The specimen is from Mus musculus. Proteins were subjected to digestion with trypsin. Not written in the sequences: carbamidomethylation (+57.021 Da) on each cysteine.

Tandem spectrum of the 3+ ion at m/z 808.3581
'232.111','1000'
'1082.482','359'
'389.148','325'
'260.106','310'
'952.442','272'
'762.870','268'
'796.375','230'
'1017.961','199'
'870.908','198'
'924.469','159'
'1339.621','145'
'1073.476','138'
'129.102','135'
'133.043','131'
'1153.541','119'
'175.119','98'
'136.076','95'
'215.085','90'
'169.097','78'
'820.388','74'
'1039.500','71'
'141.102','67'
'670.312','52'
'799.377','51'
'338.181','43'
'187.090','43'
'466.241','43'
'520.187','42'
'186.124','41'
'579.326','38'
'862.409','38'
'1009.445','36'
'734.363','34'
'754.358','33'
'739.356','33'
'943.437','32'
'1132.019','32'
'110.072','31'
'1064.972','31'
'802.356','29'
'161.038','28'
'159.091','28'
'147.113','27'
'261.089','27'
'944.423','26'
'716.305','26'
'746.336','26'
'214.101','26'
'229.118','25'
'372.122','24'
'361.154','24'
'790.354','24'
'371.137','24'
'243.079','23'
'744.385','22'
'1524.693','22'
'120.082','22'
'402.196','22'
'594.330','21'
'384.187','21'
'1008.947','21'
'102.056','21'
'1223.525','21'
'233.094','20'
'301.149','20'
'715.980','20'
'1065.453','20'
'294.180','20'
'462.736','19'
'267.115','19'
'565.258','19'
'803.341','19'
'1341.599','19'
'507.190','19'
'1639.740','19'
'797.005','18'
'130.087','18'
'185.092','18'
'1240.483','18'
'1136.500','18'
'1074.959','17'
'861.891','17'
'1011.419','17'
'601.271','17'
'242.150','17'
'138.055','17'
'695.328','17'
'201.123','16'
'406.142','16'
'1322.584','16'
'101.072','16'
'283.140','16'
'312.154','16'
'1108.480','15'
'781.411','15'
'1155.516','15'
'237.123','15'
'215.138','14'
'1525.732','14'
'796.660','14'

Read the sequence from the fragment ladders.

Given a precursor m/z of 808.3581 and a charge of 3+, the neutral mass equals 2422.052 Da.

From a start of water plus a proton (19.018), the y ions read from the C-terminal end:
y1 175.119: +156.101 = R
y2 338.181: +163.062 = Y
y3 466.241: +128.060 = Q
y4 579.326: +113.085 = L/I
y5 739.356: +160.030 = C(+57.02)
y6 796.375: +57.019 = G
y7 924.469: +128.094 = K
y8 1039.500: +115.031 = D
y9 1153.541: +114.041 = N
y10 1339.621: +186.080 = W
From the final y ion to the full peptide (MH+): 1083.44 = unidentified residues

b ladder, read from the N-terminal end, beginning with a proton (1.007):
b2 260.106: +259.099 = possibly C(+57.02) + V, or M + Q (order not shown)
b3 389.148: +129.042 = E
b4 520.187: +131.039 = M

Between the cleavages of b 520.187 and y 1339.621, by the precursor mass: 564.26 = unidentified residues

The steps fix [259.099 Da]EM[564.26 Da]WNDKGCLQYR, where a mass stands for residues that they leave open. L = Leu or Ile.

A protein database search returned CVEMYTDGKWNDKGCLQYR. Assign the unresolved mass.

Gap 259.099 -> C[Carbamidomethyl]V (259.099)
Gap 564.26 -> YTDGK (564.254)
Its calculated mass is 2422.050 Da, and the precursor gives 2422.052.

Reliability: 0.99
Peak labels:
a2	232.111
y17++	1082.482
b3	389.148
b2	260.106
y15++	952.442
y12++	762.870
y6	796.375
y16++	1017.961
y14++	870.908
y7	924.469
y10	1339.621
y17-H2O++	1073.476
a1	133.043
y9	1153.541
y1	175.119
immonium Y	136.076
y13++	820.388
y8	1039.500
y10++	670.312
y2	338.181
y3	466.241
b4	520.187
internal-GK	186.124
y4	579.326
y16-NH3++	1009.445
y11++	734.363
y12-NH3++	754.358
y5	739.356
y15-H2O++	943.437
y18++	1132.019
p-H2O+++	802.356
immonium W	159.091
internal-EM	261.089
internal-VE	229.118
a3	361.154
b3-H2O	371.137
internal-EM-H2O	243.079
internal-TDGK	402.196
y16-H2O++	1008.947
immonium E	102.056
internal-EM-CO	233.094
internal-DGK	301.149
y7++	462.736
y9-NH3	1136.500
internal-LQ	242.150
internal-VE-CO	201.123
y10-NH3	1322.584
immonium Q	101.072